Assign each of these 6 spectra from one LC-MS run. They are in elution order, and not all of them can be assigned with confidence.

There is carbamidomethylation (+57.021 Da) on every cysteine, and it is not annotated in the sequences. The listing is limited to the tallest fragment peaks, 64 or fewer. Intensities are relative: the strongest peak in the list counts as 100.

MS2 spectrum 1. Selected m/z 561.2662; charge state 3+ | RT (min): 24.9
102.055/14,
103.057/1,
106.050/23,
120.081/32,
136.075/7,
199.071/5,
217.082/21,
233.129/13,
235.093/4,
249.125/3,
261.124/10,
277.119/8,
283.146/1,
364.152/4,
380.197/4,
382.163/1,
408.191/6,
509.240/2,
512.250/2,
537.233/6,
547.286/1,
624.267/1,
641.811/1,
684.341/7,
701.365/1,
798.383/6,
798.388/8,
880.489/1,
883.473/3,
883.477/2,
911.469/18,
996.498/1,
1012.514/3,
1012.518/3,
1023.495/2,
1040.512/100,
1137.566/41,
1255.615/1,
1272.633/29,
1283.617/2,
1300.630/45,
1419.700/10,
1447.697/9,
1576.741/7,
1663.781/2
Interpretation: no peptide assigned

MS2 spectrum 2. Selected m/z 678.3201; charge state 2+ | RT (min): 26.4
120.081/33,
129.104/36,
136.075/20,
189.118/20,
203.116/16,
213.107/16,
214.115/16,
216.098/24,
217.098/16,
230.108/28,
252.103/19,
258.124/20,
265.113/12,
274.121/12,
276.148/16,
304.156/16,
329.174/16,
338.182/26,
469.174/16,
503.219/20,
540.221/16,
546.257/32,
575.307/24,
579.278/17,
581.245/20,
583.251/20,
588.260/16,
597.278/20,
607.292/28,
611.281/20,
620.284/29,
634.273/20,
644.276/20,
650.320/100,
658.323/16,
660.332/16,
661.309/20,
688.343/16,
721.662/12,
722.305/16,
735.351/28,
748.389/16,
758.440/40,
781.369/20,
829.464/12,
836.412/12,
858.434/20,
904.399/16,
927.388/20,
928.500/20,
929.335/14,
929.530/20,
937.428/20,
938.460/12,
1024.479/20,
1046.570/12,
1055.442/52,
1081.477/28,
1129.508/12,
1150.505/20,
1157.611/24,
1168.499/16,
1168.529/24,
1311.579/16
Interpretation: unidentified

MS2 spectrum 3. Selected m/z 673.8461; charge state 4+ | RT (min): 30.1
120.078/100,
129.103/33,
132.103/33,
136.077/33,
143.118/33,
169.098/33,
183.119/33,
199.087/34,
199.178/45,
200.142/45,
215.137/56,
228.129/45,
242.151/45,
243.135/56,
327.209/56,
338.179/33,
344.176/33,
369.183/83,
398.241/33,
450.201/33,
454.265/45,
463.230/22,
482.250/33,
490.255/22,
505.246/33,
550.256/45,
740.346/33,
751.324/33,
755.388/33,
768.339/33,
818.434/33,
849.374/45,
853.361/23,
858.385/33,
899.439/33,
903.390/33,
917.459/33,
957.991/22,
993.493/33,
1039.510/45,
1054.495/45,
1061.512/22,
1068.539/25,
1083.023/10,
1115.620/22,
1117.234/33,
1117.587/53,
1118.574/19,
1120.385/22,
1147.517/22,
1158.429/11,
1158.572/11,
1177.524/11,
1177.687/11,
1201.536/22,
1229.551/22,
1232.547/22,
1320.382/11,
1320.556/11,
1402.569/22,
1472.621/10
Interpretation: no reliable match

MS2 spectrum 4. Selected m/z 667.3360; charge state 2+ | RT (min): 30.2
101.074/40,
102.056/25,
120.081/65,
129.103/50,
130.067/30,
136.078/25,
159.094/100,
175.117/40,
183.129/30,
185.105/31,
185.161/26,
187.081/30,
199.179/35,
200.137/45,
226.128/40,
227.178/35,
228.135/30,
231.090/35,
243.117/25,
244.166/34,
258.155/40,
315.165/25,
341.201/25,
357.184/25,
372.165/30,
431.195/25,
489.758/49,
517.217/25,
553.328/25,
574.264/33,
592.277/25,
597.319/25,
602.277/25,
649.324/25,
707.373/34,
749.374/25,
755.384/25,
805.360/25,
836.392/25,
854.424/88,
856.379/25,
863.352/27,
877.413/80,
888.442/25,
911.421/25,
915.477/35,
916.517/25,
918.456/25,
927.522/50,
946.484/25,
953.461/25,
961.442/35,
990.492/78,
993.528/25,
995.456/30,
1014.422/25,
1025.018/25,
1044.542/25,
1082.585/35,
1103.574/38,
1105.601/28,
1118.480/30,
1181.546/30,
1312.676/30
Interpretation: not identified

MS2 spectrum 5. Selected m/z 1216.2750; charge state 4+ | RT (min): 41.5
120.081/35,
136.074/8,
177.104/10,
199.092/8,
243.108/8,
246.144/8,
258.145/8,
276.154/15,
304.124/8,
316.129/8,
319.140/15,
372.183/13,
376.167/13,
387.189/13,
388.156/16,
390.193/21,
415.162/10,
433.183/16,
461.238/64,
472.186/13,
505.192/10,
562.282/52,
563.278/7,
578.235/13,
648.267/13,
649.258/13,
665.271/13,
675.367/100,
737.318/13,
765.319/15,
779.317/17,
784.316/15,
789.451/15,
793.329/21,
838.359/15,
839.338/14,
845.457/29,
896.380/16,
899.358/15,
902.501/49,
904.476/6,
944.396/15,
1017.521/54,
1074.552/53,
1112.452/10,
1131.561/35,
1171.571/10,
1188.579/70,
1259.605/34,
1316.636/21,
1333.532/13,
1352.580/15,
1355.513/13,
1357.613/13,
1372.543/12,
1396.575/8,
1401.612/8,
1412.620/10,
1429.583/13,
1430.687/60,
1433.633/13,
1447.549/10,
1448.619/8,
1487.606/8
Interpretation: unidentified

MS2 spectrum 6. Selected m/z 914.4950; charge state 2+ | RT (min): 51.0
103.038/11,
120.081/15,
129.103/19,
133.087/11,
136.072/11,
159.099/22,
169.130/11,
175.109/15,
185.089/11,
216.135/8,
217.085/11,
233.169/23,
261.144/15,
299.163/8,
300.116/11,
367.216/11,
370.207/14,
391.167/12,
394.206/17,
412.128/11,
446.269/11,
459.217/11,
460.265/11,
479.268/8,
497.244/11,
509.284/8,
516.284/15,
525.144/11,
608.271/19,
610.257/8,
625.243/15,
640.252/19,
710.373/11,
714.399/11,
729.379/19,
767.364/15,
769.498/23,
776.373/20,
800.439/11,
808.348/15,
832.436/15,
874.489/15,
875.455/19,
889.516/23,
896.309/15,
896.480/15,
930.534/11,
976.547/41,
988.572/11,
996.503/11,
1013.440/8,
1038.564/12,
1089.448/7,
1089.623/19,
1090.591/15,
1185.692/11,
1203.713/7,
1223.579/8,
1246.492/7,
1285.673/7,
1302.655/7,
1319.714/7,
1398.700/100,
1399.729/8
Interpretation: unknown

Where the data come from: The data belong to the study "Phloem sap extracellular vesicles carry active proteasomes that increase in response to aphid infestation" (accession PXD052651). The analysed material came from Cucumis melo var. momordica. Phloem sap EVs purified, processed by automated SP3 on carboxylate magnetic beads, trypsin digested; nanoLC C18 60 min gradient on TripleTOF 6600plus, data-dependent acquisition. Sample details: material: phloem sap extracellular vesicles. Cleaved with trypsin. The mass spectrometer used for acquisition was TripleTOF 5600.